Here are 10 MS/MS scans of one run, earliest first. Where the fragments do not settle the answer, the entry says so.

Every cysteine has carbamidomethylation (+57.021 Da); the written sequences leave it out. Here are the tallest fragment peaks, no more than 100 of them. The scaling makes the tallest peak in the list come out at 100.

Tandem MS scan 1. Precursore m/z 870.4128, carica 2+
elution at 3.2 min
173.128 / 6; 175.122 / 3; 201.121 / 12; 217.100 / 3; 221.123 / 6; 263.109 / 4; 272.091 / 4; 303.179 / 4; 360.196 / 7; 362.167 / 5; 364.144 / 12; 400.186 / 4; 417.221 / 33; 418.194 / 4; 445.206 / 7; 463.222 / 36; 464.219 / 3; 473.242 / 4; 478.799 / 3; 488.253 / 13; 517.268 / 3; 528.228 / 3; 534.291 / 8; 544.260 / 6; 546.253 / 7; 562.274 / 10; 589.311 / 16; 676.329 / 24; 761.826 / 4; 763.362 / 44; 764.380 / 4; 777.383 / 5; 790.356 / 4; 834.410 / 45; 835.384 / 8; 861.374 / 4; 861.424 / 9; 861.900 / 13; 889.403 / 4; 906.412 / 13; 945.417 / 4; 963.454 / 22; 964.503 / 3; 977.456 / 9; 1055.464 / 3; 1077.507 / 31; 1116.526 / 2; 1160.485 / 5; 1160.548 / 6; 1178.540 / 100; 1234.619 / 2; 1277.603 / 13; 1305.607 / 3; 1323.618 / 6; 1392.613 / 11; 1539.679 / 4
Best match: VTFDVTNEASSTAGGQR (confidence 0.99)
Fragment matches: 173.128 (a2); 175.122 (y1); 201.121 (b2); 303.179 (y2); 360.196 (y3); 400.186 (y4-NH3); 417.221 (y4); 445.206 (b4-H2O); 463.222 (b4); 488.253 (y5); 589.311 (y6); 676.329 (y7); 763.362 (y8); 777.383 (b7); 834.410 (y9); 861.424 (prec-H2O^2); 861.900 (prec-NH3^2); 889.403 (b8-NH3); 906.412 (b8); 963.454 (y10); 977.456 (b9); 1077.507 (y11); 1160.548 (y12-H2O); 1178.540 (y12); 1277.603 (y13); 1305.607 (b13-H2O); 1323.618 (b13); 1392.613 (y14); 1539.679 (y15)

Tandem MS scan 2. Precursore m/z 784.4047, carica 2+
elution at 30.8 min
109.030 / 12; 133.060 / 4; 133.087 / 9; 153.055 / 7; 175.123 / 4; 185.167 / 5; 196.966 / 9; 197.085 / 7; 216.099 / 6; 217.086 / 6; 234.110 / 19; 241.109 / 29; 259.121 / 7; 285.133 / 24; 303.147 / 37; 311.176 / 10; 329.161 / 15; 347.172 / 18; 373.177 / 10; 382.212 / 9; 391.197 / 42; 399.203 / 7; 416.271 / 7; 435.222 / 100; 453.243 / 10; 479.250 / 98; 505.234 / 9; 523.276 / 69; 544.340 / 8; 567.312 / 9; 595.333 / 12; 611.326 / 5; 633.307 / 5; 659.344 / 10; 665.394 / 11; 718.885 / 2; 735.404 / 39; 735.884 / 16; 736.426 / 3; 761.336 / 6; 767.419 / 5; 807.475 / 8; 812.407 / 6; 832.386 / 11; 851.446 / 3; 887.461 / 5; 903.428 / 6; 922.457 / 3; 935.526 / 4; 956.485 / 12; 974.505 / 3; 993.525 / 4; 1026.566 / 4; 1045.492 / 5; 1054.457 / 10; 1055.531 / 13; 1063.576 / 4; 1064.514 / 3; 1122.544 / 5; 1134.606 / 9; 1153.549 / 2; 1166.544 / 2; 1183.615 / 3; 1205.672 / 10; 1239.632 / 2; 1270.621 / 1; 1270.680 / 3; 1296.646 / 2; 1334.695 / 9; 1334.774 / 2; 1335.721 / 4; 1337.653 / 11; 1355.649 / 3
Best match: VIPGGVAAAAQQAAETN (confidence 0.99)
Fragment matches: 133.060 (y1); 185.167 (a2); 216.099 (y2-H2O); 217.086 (y2-NH3); 234.110 (y2); 505.234 (y5); 665.394 (b8); 736.426 (b9); 761.336 (y7); 807.475 (b10); 832.386 (y8); 903.428 (y9); 935.526 (b11); 1045.492 (y11); 1063.576 (b12); 1134.606 (b13); 1205.672 (b14); 1334.695 (b15); 1337.653 (y15-H2O); 1355.649 (y15)

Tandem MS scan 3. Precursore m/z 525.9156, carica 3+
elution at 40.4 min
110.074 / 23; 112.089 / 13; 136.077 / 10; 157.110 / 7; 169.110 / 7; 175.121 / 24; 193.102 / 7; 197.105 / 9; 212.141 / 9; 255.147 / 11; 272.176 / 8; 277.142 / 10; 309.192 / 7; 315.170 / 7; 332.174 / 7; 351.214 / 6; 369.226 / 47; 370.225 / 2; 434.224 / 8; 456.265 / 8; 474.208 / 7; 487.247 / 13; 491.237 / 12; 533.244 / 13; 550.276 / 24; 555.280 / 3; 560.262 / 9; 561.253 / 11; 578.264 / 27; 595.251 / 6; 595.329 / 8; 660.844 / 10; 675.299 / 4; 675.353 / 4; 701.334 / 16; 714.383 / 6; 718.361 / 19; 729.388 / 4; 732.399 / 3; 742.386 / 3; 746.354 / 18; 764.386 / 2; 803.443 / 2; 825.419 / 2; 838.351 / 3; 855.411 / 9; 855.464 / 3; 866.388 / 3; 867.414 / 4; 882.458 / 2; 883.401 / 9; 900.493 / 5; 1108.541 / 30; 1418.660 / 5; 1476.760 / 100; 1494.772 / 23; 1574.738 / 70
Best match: RGYGGSPAHRS[+79.9663]PPR via the M+1 peak (confidence 0.90) / RGYGGS[+79.9663]PAHRSPPR via the M+1 peak (confidence 0.10)
The doubt is over which residue is modified.
Fragment matches (top candidate): 110.074 (imm(H)); 136.077 (imm(Y)); 157.110 (y1-H2O); 175.121 (y1); 197.105 (b2-NH3); 255.147 (y2-NH3); 272.176 (y2); 351.214 (y3-H2O); 369.226 (y3); 474.208 (b5-NH3); 491.237 (b5); 550.276 (a6); 560.262 (b6-H2O); 578.264 (b6); 595.251 (b11-NH3^2); 660.844 (y13-H3PO4^2); 675.299 (y5-NH3); 718.361 (a8); 746.354 (b8); 866.388 (b9-NH3); 883.401 (b9); 1108.541 (b11-H3PO4); 1418.660 (y13); 1574.738 (prec)

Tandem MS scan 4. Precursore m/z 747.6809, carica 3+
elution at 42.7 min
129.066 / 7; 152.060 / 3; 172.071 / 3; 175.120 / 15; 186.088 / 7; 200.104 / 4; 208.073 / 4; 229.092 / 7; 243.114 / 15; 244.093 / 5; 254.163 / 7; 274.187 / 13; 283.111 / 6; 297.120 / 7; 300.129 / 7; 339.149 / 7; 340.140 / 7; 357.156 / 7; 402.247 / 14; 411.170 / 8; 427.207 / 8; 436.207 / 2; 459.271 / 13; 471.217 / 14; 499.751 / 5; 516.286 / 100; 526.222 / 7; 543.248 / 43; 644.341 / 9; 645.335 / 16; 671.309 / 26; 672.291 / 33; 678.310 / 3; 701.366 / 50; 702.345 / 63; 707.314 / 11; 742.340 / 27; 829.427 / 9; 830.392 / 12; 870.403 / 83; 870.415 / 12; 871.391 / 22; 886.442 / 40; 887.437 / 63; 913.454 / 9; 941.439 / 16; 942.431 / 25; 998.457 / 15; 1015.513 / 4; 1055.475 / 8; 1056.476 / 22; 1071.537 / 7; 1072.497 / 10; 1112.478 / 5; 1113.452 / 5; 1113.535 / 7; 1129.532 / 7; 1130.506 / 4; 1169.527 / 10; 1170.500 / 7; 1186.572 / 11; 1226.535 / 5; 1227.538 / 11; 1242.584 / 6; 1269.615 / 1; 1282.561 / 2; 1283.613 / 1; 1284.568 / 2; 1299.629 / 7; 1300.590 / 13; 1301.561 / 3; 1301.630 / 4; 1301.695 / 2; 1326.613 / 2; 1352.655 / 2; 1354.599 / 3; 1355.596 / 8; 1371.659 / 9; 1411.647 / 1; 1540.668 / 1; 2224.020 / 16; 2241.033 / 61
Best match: RPSSDQAQAGGGGGQ[+0.9840]GQGQGGGAVR (confidence 0.90)
Fragment matches: 129.066 (int(AG)); 172.071 (int(GGG)); 175.120 (y1); 186.088 (int(GQ)); 200.104 (int(QA)); 229.092 (int(GGGG)); 244.093 (int(DQ)); 254.163 (b2); 274.187 (y2); 300.129 (int(GQGG)); 402.247 (y4); 459.271 (y5); 471.217 (b9^2); 516.286 (y6); 526.222 (b5-NH3); 543.248 (b5); 644.341 (y7); 671.309 (b6); 678.310 (b15^2); 701.366 (y8); 742.340 (b7); 829.427 (y9); 870.403 (b8); 886.442 (y10); 941.439 (b9); 942.431 (y22-NH3^2); 998.457 (b10); 1055.475 (b11); 1072.497 (y12); 1129.532 (y13); 1169.527 (b13); 1186.572 (y14); 1226.535 (b14); 1300.590 (y16); 1354.599 (y17-NH3); 1355.596 (b15); 1371.659 (y17); 1540.668 (b17); 2241.033 (prec)

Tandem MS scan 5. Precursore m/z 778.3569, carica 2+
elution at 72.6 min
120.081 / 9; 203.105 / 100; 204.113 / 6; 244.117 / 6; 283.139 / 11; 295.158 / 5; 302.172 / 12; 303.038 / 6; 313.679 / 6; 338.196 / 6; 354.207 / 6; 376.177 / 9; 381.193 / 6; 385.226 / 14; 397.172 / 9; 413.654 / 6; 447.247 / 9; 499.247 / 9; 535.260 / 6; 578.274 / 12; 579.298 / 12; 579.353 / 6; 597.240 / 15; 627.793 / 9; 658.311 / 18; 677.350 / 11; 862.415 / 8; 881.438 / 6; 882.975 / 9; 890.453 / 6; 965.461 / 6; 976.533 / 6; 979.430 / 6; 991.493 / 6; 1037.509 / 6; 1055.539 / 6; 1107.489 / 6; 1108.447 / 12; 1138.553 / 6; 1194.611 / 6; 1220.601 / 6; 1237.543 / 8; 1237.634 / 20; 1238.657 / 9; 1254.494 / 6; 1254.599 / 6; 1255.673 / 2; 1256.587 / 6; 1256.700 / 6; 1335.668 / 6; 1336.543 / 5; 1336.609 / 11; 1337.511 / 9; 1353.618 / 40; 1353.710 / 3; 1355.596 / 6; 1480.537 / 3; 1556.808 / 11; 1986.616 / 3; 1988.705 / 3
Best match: TTS[+79.9663]LNPNAVEFVPS (confidence 0.40) / TT[+79.9663]SLNPNAVEFVPS (confidence 0.35) / T[+79.9663]TSLNPNAVEFVPS (confidence 0.25)
The doubt is over which residue is modified.
Fragment matches (top candidate): 120.081 (imm(F)); 203.105 (b2); 283.139 (int(PNA)); 302.172 (y3); 499.247 (b5-H3PO4); 578.274 (y5); 677.350 (y6); 862.415 (y8); 1107.489 (b10); 1353.618 (b12)

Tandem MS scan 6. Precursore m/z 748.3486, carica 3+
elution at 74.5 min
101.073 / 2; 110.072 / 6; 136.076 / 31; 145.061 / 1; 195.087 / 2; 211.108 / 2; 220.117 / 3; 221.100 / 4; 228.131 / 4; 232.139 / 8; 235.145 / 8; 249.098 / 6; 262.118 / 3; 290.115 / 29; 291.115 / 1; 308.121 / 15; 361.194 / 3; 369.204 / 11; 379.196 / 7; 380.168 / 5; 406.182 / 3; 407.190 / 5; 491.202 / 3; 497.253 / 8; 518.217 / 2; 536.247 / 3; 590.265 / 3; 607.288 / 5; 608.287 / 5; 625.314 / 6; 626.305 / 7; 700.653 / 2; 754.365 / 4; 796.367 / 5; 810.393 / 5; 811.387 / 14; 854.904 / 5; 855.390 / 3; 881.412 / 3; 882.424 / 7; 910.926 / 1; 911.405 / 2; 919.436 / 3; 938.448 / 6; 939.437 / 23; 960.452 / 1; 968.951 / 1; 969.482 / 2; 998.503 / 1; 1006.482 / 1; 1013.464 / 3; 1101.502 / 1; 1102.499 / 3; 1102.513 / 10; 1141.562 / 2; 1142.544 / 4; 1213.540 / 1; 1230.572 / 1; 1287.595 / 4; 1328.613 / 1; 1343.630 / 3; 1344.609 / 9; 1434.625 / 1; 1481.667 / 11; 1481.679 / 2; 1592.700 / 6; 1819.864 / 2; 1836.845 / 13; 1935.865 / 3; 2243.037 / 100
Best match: GSYVQVQHGGQYGAGQ[+0.9840]QQHGR (confidence 0.60) / GSYVQVQHGGQYGAGQQ[+0.9840]QHGR (confidence 0.30)
The doubt is over which residue is modified.
Fragment matches (top candidate): 110.072 (imm(H)); 136.076 (imm(Y)); 145.061 (b2); 195.087 (int(HG)); 232.139 (y2); 290.115 (b3-H2O); 308.121 (b3); 369.204 (y3); 379.196 (a4); 380.168 (int(QHGG)); 407.190 (b4); 497.253 (y4); 518.217 (b5-NH3); 608.287 (y5-NH3); 625.314 (y5); 754.365 (y6); 811.387 (y7); 854.904 (y16^2); 881.412 (b8-H2O); 882.424 (y8); 938.448 (b9-H2O); 939.437 (y9); 1013.464 (b10); 1102.499 (y10); 1213.540 (y11-NH3); 1230.572 (y11); 1287.595 (y12); 1343.630 (b13-H2O); 1344.609 (y13); 1481.667 (y14); 1592.700 (y15-NH3); 1836.845 (y17); 2243.037 (prec)

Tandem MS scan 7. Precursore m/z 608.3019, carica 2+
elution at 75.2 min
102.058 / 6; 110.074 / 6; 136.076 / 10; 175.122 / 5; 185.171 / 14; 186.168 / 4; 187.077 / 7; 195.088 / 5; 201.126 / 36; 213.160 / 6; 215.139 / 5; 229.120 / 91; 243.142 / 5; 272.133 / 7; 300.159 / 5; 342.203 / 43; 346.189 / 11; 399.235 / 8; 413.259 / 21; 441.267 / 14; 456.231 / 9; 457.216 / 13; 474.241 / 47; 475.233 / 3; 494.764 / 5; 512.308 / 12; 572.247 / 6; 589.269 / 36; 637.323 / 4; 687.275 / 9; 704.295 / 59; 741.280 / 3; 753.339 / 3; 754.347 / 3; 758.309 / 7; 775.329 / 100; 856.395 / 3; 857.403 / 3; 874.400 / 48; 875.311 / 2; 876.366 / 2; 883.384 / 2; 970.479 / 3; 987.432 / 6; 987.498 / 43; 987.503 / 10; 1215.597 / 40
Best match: VEIVAN[+0.9840]DQGNR (confidence 0.99)
Fragment matches: 175.122 (y1); 201.126 (a2); 213.160 (int(IV)); 229.120 (b2); 272.133 (y2-NH3); 342.203 (b3); 346.189 (y3); 441.267 (b4); 456.231 (y4-H2O); 457.216 (y4-NH3); 474.241 (y4); 512.308 (b5); 572.247 (y5-NH3); 589.269 (y5); 687.275 (y6-NH3); 704.295 (y6); 758.309 (y7-NH3); 775.329 (y7); 856.395 (y8-H2O); 874.400 (y8); 987.498 (y9); 1215.597 (prec)

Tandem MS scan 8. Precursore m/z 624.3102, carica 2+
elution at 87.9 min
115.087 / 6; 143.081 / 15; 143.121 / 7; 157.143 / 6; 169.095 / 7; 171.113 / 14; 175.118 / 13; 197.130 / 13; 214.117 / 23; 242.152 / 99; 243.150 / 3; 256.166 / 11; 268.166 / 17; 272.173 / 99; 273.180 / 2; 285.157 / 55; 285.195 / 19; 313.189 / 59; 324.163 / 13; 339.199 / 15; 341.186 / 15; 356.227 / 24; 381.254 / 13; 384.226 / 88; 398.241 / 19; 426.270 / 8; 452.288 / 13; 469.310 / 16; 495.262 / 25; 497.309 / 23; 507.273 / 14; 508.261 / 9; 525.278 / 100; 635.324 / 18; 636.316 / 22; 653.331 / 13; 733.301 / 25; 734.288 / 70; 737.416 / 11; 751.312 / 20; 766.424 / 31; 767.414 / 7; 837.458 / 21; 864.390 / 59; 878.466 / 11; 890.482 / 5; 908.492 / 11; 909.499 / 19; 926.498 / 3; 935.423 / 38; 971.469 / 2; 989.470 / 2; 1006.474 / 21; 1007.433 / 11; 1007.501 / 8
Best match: AAVAAIQPSS[+79.9663]PR (confidence 0.90) / AAVAAIQPS[+79.9663]SPR (confidence 0.10)
The doubt is over which residue is modified.
Fragment matches (top candidate): 115.087 (a2); 143.081 (b2); 171.113 (int(AV)); 175.118 (y1); 242.152 (b3); 256.166 (int(AAI)); 272.173 (y2); 313.189 (b4); 341.186 (y3-H3PO4); 356.227 (a5); 384.226 (b5); 469.310 (a6); 497.309 (b6); 525.278 (y5-H3PO4); 653.331 (y6-H3PO4); 733.301 (y6-H2O); 734.288 (y6-NH3); 751.312 (y6); 766.424 (y7-H3PO4); 837.458 (y8-H3PO4); 864.390 (y7); 878.466 (b10-H3PO4); 908.492 (y9-H3PO4); 935.423 (y8); 1006.474 (y9)

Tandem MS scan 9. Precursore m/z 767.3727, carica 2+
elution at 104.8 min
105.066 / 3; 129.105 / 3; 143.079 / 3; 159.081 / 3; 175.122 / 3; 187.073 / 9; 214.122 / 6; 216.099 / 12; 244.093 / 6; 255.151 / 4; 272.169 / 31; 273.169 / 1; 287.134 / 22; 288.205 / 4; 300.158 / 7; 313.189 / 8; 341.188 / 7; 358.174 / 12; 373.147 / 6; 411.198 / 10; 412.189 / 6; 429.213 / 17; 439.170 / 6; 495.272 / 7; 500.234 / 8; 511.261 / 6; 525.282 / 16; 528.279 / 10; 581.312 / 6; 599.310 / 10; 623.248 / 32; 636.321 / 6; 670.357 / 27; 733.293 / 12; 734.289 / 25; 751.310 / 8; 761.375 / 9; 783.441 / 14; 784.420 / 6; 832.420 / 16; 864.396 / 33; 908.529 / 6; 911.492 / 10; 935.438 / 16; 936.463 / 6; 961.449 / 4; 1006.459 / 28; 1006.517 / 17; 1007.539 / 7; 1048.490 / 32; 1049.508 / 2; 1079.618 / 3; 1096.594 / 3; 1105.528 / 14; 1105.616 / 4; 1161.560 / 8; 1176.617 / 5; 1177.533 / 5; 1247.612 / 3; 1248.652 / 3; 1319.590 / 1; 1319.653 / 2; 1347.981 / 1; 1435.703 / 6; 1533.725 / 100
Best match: SQAAAVAAIQPSS[+79.9663]PR (confidence 0.99)
Fragment matches: 175.122 (y1); 216.099 (b2); 272.169 (y2); 287.134 (b3); 313.189 (int(AIQ)); 341.188 (y3-H3PO4); 358.174 (b4); 411.198 (b5-H2O); 412.189 (b5-NH3); 429.213 (b5); 439.170 (y3); 525.282 (y5-H3PO4); 528.279 (b6); 581.312 (b7-H2O); 599.310 (b7); 623.248 (y5); 670.357 (b8); 733.293 (y6-H2O); 734.289 (y6-NH3); 751.310 (y6); 783.441 (b9); 864.396 (y7); 911.492 (b10); 935.438 (y8); 1006.459 (y9); 1105.528 (y10); 1247.612 (y12)

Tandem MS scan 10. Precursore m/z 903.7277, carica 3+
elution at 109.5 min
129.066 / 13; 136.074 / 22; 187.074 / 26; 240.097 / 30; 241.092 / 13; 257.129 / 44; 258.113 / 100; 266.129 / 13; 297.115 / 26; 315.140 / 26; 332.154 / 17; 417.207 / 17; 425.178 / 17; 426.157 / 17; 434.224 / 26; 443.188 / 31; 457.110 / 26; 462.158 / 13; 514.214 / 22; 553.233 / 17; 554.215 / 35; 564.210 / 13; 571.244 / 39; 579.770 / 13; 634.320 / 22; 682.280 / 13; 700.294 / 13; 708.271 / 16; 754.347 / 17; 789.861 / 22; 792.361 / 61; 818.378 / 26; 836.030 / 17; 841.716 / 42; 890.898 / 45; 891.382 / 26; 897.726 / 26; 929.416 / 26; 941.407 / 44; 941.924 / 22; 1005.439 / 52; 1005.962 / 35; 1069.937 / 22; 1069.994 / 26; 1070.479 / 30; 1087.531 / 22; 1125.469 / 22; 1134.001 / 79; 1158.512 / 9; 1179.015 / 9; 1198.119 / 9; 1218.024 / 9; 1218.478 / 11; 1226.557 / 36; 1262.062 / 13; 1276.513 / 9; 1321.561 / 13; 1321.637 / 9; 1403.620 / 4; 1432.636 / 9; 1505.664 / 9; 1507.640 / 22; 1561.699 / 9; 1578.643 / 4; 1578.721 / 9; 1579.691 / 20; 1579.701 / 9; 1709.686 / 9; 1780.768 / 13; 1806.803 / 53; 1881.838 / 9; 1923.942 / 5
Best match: DAAGQQQ[+0.9840]QTAMAGEYAGTHGTEATGEK (confidence 0.80) / DAAGQQ[+0.9840]QQTAMAGEYAGTHGTEATGEK (confidence 0.15)
The doubt is over which residue is modified.
Fragment matches (top candidate): 129.066 (int(AG)); 136.074 (imm(Y)); 187.074 (b2); 240.097 (b3-H2O); 258.113 (b3); 297.115 (b4-H2O); 425.178 (b5-H2O); 426.157 (b5-NH3); 434.224 (y4); 443.188 (b5); 553.233 (b6-H2O); 554.215 (b6-NH3); 571.244 (b6); 579.770 (y12^2); 682.280 (b7-H2O); 700.294 (b7); 754.347 (y15^2); 789.861 (y16^2); 792.361 (y8); 841.716 (y25^3); 890.898 (y18^2); 897.726 (prec-H2O^3); 929.416 (y9); 941.407 (y19^2); 1005.439 (y20^2); 1070.479 (y11-NH3); 1125.469 (y22-NH3^2); 1134.001 (y22^2); 1218.024 (y24-NH3^2); 1226.557 (y24^2); 1262.062 (y25^2); 1432.636 (y14-H2O); 1507.640 (y15); 1561.699 (y16-NH3); 1578.721 (y16); 1780.768 (b18); 1881.838 (y19)

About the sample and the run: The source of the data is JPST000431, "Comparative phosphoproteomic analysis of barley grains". Conditions of this sample: organism: Hordeum vulgare; material: seed embryo; extract: phosphopeptide enrichment (HAMMOC). The digesting enzyme was trypsin. Acquisition was done on TripleTOF 5600.